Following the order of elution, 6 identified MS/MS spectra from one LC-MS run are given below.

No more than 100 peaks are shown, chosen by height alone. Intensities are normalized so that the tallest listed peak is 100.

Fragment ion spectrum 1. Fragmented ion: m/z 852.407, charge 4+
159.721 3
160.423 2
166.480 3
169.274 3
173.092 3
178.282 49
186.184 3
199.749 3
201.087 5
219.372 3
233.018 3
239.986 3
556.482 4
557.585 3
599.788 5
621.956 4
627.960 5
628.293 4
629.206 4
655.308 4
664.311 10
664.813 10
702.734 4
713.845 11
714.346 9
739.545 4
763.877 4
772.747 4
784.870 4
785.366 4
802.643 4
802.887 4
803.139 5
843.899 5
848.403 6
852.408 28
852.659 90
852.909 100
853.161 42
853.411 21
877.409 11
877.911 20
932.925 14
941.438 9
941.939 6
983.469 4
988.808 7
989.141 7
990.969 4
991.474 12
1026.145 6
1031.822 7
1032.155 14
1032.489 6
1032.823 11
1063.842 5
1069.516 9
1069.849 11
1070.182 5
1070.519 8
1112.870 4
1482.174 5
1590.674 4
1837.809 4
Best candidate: AEIENNLEREEVVQGQTTAHQPQEGDDNKK, probability 0.90
Modifications: none
Elemental formula: C139H224N44O56
Calculated mass: 3405.6033 Da
Matched intensity: 67%
Protein: Protein translocase subunit SecA (secA, P28366)
Residues: 778-807
Observed mass: 3405.599 Da
Peak identities: 173.092 (a2); 201.087 (b2); 599.788 (b10++); 627.960 (y17+++); 628.293 (y17+++ isotope); 655.308 (b11-H2O++); 664.311 (b11++); 664.813 (b11++ isotope); 713.845 (b12++); 714.346 (b12++ isotope); 784.870 (y14++); 785.366 (y14++ isotope); 852.408 (precursor++++); 852.659 (precursor++++ isotope); 852.909 (precursor++++ 2nd isotope); 853.161 (precursor++++ 3rd isotope); 877.409 (y16++); 877.911 (y16++ isotope); 932.925 (y17-NH3++); 941.438 (y17++); 941.939 (y17++ isotope); 988.808 (y26+++); 989.141 (y26+++ isotope); 990.969 (y18++); 1031.822 (y27+++); 1032.155 (y27+++ isotope); 1032.489 (y27+++ 2nd isotope); 1032.823 (y27+++ 3rd isotope)

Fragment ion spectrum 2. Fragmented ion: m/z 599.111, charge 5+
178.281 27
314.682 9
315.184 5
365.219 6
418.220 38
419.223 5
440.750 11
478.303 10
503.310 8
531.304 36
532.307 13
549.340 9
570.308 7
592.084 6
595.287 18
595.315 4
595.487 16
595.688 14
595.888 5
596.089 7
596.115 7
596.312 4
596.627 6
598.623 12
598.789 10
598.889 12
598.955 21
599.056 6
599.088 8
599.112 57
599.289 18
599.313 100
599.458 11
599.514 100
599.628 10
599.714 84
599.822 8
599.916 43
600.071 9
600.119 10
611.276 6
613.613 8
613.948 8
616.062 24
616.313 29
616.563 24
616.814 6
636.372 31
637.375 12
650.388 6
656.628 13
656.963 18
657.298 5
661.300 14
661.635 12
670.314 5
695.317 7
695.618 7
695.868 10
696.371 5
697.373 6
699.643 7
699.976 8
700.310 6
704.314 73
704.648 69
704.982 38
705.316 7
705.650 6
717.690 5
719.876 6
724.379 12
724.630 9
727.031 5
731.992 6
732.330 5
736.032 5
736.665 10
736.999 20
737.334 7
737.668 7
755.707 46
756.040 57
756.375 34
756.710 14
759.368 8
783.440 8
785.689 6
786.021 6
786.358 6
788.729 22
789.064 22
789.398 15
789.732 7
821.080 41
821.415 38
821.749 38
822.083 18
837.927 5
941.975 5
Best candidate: RFNIPVSGTHAHALVQAYRDEYTAFK, probability 0.90
Modifications: none
Elemental formula: C136H203N39O38
Calculated mass: 2990.5151 Da
Matched intensity: 47%
Protein: Nicotinate phosphoribosyltransferase (pncB, O32090)
Residues: 195-220
Observed mass: 2990.519 Da
Peak identities: 314.682 (b5++); 315.184 (b5++ isotope); 365.219 (y3); 418.220 (b3); 419.223 (b3 isotope); 503.310 (a4); 531.304 (b4); 532.307 (b4 isotope); 599.112 (precursor^5); 599.313 (precursor^5 isotope); 599.514 (precursor^5 2nd isotope); 599.714 (precursor^5 3rd isotope); 755.707 (y20+++); 756.040 (y20+++ isotope); 756.375 (y20+++ 2nd isotope); 756.710 (y20+++ 3rd isotope); 788.729 (y21+++); 789.064 (y21+++ isotope); 789.398 (y21+++ 2nd isotope); 789.732 (y21+++ 3rd isotope); 821.080 (y22+++); 821.415 (y22+++ isotope); 821.749 (y22+++ 2nd isotope); 822.083 (y22+++ 3rd isotope); 837.927 (y14++); 941.975 (y16++)

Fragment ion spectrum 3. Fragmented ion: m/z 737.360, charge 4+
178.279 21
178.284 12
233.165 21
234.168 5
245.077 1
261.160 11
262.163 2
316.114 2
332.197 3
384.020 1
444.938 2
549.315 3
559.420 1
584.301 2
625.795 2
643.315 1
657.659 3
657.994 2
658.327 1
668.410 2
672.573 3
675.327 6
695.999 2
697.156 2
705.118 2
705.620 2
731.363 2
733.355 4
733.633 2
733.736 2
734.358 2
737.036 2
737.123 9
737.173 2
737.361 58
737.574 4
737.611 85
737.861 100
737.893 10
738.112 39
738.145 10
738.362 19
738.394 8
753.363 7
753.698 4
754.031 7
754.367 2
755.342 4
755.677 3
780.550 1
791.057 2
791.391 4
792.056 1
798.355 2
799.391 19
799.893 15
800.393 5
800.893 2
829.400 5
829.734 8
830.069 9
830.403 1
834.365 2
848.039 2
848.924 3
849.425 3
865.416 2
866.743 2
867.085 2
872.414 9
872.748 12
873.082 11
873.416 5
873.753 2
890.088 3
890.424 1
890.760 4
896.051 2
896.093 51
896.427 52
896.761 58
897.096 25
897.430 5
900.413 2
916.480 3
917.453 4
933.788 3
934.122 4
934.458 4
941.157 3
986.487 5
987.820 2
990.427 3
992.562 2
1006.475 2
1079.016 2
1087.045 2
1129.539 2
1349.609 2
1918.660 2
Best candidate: FLAEDITADHHVPAFDRSPYDGFAVR, probability 0.99
Modifications: none
Elemental formula: C134H192N36O40
Calculated mass: 2945.4097 Da
Matched intensity: 79%
Protein: Molybdopterin molybdenumtransferase (moeA, O31703)
Residues: 38-63
Observed mass: 2945.411 Da
Peak identities: 233.165 (a2); 234.168 (a2 isotope); 245.077 (internal-ED); 261.160 (b2); 262.163 (b2 isotope); 316.114 (internal-AED); 332.197 (b3); 549.315 (y5); 584.301 (y10++); 625.795 (b11++); 657.659 (y17+++); 657.994 (y17+++ isotope); 658.327 (y17+++ 2nd isotope); 675.327 (b12++); 695.999 (y18+++); 737.361 (precursor++++); 737.611 (precursor++++ isotope); 737.861 (precursor++++ 2nd isotope); 738.112 (precursor++++ 3rd isotope); 753.363 (y20+++); 753.698 (y20+++ isotope); 754.031 (y20+++ 2nd isotope); 754.367 (y20+++ 3rd isotope); 791.057 (y21+++); 791.391 (y21+++ isotope); 799.391 (y14++); 799.893 (y14++ isotope); 800.393 (y14++ 2nd isotope); 800.893 (y14++ 3rd isotope); 829.400 (y22+++); 829.734 (y22+++ isotope); 830.069 (y22+++ 2nd isotope); 830.403 (y22+++ 3rd isotope); 848.924 (y15++); 849.425 (y15++ isotope); 872.414 (y23+++); 872.748 (y23+++ isotope); 873.082 (y23+++ 2nd isotope); 873.416 (y23+++ 3rd isotope); 896.093 (y24+++); 896.427 (y24+++ isotope); 896.761 (y24+++ 2nd isotope); 897.096 (y24+++ 3rd isotope); 917.453 (y16++); 933.788 (y25+++); 934.122 (y25+++ isotope); 934.458 (y25+++ 2nd isotope); 1079.016 (y19++); 1129.539 (y20++)

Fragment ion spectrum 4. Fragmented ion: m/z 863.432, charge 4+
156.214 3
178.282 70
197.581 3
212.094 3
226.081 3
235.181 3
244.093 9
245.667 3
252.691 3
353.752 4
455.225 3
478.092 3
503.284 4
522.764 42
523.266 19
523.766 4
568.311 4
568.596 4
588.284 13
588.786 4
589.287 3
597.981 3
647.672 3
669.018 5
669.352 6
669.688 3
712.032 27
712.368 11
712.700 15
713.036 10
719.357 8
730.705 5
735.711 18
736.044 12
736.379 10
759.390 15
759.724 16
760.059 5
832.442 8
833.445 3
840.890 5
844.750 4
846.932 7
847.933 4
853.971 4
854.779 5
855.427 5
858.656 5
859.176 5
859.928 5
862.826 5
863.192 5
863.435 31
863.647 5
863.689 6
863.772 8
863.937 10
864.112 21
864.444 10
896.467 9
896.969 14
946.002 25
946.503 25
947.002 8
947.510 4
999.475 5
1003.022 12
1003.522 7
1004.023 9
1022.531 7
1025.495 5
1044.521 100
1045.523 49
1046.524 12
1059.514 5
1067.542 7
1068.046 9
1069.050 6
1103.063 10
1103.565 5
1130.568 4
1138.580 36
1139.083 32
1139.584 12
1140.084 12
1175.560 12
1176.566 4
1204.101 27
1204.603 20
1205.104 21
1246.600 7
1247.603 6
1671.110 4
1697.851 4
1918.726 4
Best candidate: KQFETFQILNEKGEVVNEAAMPDLTDDQLK, probability 0.90
Modifications: none
Elemental formula: C151H240N38O52S
Calculated mass: 3449.7025 Da
Matched intensity: 79%
Protein: Pyruvate dehydrogenase E1 component subunit alpha (pdhA, P21881)
Residues: 21-50
Observed mass: 3449.699 Da
Peak identities: 226.081 (internal-NE-H2O); 244.093 (internal-NE); 455.225 (b7++); 503.284 (y4); 522.764 (y9++); 523.266 (y9++ isotope); 523.766 (y9++ 2nd isotope); 568.311 (b9++); 588.284 (y10++); 588.786 (y10++ isotope); 589.287 (y10++ 2nd isotope); 597.981 (b15+++); 669.018 (b17+++); 669.352 (b17+++ isotope); 669.688 (b17+++ 2nd isotope); 712.032 (b18+++); 712.368 (b18+++ isotope); 712.700 (b18+++ 2nd isotope); 713.036 (b18+++ 3rd isotope); 719.357 (y6); 735.711 (b19+++); 736.044 (b19+++ isotope); 736.379 (b19+++ 2nd isotope); 759.390 (b20+++); 759.724 (b20+++ isotope); 760.059 (b20+++ 2nd isotope); 832.442 (y7); 833.445 (y7 isotope); 846.932 (b14++); 859.176 (precursor-NH3++++); 863.435 (precursor++++); 863.689 (precursor++++ isotope); 863.937 (precursor++++ 2nd isotope); 896.467 (b15++); 896.969 (b15++ isotope); 946.002 (b16++); 946.503 (b16++ isotope); 947.002 (b16++ 2nd isotope); 947.510 (b16++ 3rd isotope); 1003.022 (b17++); 1003.522 (b17++ isotope); 1004.023 (b17++ 2nd isotope); 1022.531 (b8); 1044.521 (y9); 1045.523 (y9 isotope); 1046.524 (y9 2nd isotope); 1067.542 (b18++); 1068.046 (b18++ isotope); 1103.063 (b19++); 1103.565 (b19++ isotope); 1138.580 (b20++); 1139.083 (b20++ isotope); 1139.584 (b20++ 2nd isotope); 1140.084 (b20++ 3rd isotope); 1175.560 (y10); 1176.566 (y10 isotope); 1204.101 (b21++); 1204.603 (b21++ isotope); 1205.104 (b21++ 2nd isotope); 1246.600 (y11); 1247.603 (y11 isotope)

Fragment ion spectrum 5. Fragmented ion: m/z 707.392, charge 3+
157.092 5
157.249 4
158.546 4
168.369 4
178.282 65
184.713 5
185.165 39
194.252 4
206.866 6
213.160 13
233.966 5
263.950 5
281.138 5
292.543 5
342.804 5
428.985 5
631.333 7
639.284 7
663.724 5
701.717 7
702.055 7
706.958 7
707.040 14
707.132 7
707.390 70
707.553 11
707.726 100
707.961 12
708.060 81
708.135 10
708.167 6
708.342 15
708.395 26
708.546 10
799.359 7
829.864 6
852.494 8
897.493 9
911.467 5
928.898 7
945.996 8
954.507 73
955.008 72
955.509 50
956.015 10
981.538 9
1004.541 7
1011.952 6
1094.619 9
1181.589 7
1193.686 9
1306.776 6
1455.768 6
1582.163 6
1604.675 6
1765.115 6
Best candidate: LVDNGDTVLVIEHNLDIIK, probability 0.90
Modifications: none
Elemental formula: C94H158N24O31
Calculated mass: 2119.1525 Da
Matched intensity: 62%
Protein: UvrABC system protein A (uvrA, O34863)
Residues: 876-894
Observed mass: 2119.154 Da
Peak identities: 185.165 (a2); 213.160 (b2); 701.717 (precursor-NH3+++); 702.055 (precursor-NH3+++ isotope); 707.390 (precursor+++); 707.726 (precursor+++ isotope); 708.060 (precursor+++ 2nd isotope); 852.494 (y7); 945.996 (y17-NH3++); 954.507 (y17++); 955.008 (y17++ isotope); 955.509 (y17++ 2nd isotope); 956.015 (y17++ 3rd isotope); 981.538 (y8); 1094.619 (y9); 1193.686 (y10); 1306.776 (y11)

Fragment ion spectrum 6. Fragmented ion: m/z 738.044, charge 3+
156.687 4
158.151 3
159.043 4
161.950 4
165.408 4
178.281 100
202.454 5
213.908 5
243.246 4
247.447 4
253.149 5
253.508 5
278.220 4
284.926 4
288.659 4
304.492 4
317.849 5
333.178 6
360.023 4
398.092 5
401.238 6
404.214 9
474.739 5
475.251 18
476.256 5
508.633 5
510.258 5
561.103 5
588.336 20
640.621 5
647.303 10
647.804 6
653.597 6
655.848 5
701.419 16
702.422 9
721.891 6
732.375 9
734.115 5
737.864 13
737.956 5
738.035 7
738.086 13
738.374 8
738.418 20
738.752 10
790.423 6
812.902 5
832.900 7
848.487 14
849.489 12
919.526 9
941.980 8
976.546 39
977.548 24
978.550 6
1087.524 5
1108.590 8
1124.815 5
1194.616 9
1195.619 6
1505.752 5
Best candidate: VSTIC[+71.0371]IGMAASMGAFLLAAGEK, probability 0.90
Protein: ATP-dependent Clp protease proteolytic subunit (clpP, P80244)
Residues: 88-109
Observed mass: 2211.110 Da
Peak identities: 333.178 (y3); 401.238 (b4); 404.214 (y4); 475.251 (y5); 476.256 (y5 isotope); 588.336 (y6); 701.419 (y7); 702.422 (y7 isotope); 732.375 (precursor-NH3+++); 848.487 (y8); 849.489 (y8 isotope); 919.526 (y9); 976.546 (y10); 977.548 (y10 isotope); 978.550 (y10 2nd isotope); 1087.524 (b11-H2O); 1194.616 (y12); 1195.619 (y12 isotope)

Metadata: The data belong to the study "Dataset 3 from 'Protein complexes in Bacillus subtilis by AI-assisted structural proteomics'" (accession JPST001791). The sample originates from Bacillus subtilis subsp. subtilis str. 168. Sample conditions: strain: 168; material: cells, soluble proteome; treatment: in-cell crosslinking with DSSO; extract: crosslinked peptides enriched by cation exchange and size exclusion chromatography. The digest was prepared with trypsin. What were the spectra measured on? Orbitrap Fusion Lumos.